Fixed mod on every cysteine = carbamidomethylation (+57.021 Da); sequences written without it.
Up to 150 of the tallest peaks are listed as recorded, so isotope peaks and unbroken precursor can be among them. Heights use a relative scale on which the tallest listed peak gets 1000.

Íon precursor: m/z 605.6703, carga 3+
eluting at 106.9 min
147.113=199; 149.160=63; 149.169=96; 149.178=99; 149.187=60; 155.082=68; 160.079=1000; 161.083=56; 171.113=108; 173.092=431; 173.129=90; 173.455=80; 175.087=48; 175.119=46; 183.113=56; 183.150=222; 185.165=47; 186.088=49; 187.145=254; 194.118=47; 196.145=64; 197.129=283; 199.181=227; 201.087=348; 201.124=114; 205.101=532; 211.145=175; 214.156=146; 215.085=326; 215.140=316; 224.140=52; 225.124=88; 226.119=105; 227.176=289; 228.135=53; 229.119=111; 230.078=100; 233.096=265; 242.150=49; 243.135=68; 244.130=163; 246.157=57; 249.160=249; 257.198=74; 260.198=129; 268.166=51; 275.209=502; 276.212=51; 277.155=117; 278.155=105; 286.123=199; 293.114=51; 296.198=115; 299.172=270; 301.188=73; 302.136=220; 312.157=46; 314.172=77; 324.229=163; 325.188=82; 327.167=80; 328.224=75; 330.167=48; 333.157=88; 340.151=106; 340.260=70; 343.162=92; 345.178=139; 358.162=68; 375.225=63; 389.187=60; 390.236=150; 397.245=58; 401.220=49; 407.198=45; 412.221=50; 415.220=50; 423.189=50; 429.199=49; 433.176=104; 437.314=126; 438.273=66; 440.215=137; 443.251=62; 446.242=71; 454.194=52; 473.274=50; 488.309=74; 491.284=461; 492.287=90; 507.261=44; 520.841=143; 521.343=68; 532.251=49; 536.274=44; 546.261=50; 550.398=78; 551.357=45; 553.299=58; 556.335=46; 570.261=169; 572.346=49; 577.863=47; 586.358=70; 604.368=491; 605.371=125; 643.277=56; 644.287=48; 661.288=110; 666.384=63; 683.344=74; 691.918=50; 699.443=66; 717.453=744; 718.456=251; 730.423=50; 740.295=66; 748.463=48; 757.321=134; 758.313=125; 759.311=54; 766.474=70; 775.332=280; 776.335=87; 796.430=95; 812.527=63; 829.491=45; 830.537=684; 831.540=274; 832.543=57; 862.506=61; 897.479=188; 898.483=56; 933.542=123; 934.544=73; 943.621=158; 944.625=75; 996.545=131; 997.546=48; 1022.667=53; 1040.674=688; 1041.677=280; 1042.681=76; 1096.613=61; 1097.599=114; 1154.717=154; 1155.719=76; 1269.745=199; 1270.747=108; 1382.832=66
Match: MTAELDNPLILLTDKK
Certainty: secure, 99%
Other contenders: n/a
Calculated mass: 1813.9859 Da | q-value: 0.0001 | Protein match: Chaperonin GroEL (groEL, Q8R5X7) | Protein positions: 209-224 | Taxon: Fusobacterium nucleatum | Precursor neutral mass: 1813.989 Da | Residues whose order the peaks leave open: M1-T2, A3-E4
Ions assigned: y1 = 147.113 | y2 = 275.209 | y3 = 390.236 | y4 = 491.284 | y6 = 717.453 | y7 = 830.537 | y8 = 943.621 | y9 = 1040.674 | y9 2+ = 520.841 | y10 = 1154.717 | y10 2+ = 577.863 | y11 = 1269.745 | y12 = 1382.832 | y12 2+ = 691.918 | b2 = 233.096 | b4 = 433.176 | b5 = 546.261 | b6 = 661.288 | b7 = 775.332 | y2-H2O = 257.198 | y4-H2O = 473.274 | y5-H2O = 586.358 | y6-H2O = 699.443 | y7-H2O = 812.527 | y9-H2O = 1022.667 | b2-H2O = 215.085 | b3-H2O = 286.123 | b6-H2O = 643.277 | b7-H2O = 757.321 | a2 = 205.101 | int. TAE = 302.136 | int. LTD-H2O = 312.157 | int. AEL = 314.172 | int. PLI = 324.229 | int. NPL = 325.188 | int. TDK-H2O = 327.167 | int. LLT = 328.224 | int. LTD = 330.167 | int. ELD-H2O = 340.151 | int. LIL = 340.260 | int. LDN = 343.162 | int. TDK = 345.178 | int. ELD = 358.162 | int. TAEL = 415.220 | int. AELD = 429.199 | int. PLIL = 437.314 | int. NPLI = 438.273 | int. LDNP = 440.215 | int. LLTD = 443.251 | int. PLILL = 550.398 | y2 isotope = 276.212 | y4 isotope = 492.287 | y9 2+ isotope = 521.343 | y6 isotope = 718.456 | b7 isotope = 776.335 | y7 isotope = 831.540 | y7 2nd isotope = 832.543 | y8 isotope = 944.625 | y9 isotope = 1041.677 | y9 2nd isotope = 1042.681 | y10 isotope = 1155.719 | y11 isotope = 1270.747

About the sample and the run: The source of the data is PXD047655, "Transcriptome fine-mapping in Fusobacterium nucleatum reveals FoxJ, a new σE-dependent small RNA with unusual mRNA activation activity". The sample was prepared from Fusobacterium nucleatum subsp. nucleatum ATCC 23726. Sample details: strain: ATCC 23726; material: cells; genome: NZ_CP028109.1. Proteolysis: trypsin. Instrument: Orbitrap Fusion; fragmentation: HCD.